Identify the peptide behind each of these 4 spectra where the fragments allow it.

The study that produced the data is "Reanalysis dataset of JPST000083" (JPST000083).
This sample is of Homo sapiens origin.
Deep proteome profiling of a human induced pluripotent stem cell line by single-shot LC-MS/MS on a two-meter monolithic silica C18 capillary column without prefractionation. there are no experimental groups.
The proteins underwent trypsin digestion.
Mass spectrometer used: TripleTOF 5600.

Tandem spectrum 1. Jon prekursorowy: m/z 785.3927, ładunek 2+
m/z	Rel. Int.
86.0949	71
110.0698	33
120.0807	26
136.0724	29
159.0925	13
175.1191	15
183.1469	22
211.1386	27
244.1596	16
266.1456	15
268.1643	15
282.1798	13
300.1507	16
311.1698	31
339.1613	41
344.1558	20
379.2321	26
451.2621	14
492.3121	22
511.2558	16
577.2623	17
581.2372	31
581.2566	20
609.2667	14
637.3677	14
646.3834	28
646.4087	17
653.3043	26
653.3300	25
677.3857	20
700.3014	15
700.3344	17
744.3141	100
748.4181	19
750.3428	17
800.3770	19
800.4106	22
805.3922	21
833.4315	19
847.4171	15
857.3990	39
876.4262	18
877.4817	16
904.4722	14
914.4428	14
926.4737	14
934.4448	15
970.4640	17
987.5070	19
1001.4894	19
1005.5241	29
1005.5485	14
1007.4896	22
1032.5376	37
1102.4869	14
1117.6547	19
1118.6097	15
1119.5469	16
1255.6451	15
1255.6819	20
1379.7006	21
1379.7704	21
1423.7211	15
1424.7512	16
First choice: unknown

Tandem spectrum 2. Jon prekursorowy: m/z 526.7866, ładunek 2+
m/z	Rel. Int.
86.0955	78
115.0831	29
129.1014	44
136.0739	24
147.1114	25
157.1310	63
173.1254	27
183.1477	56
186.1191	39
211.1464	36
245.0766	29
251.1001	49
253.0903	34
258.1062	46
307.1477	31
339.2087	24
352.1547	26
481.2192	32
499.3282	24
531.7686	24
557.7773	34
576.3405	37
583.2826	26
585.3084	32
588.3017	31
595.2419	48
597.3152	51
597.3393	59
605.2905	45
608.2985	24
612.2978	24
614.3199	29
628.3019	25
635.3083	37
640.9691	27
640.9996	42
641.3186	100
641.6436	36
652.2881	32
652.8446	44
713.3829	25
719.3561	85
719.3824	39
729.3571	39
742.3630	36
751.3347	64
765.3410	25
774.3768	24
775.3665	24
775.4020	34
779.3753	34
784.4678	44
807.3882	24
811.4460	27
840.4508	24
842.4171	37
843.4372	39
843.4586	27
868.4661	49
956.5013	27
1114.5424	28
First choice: no confident match

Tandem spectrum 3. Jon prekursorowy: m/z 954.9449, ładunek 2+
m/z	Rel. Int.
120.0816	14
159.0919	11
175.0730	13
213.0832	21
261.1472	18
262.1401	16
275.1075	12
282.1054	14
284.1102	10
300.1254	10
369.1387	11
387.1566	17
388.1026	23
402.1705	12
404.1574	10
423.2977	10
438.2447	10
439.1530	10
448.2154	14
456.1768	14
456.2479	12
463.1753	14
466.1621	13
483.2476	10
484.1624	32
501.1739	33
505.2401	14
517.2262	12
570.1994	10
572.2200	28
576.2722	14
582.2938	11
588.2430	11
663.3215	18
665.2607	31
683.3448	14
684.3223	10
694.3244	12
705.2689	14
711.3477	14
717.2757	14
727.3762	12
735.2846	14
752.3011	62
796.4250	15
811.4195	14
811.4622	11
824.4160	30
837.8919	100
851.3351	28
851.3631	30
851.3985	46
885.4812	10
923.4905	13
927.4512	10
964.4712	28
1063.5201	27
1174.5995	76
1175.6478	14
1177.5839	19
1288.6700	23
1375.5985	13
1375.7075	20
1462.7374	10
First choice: unidentified

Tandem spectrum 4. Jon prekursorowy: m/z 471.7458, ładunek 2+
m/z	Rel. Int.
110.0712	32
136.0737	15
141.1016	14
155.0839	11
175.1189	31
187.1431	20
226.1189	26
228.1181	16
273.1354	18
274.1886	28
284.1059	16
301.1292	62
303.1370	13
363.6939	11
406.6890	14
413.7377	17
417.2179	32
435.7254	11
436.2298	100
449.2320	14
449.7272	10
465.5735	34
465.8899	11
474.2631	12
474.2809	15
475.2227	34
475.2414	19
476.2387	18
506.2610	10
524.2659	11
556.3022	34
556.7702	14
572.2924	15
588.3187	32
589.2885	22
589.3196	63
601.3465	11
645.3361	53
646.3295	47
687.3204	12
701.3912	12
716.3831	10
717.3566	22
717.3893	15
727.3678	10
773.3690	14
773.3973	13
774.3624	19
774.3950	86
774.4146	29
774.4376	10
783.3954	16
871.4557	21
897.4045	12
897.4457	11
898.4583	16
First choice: APGEGVWAR
ID confidence: 70%
Competing matches: -
Fragment annotation: 141.1016: a2, 175.1189: y1, 226.1189: b3, 436.2298: y8++, 588.3187: y5, 717.3566: y6, 774.3950: y7, 871.4557: y8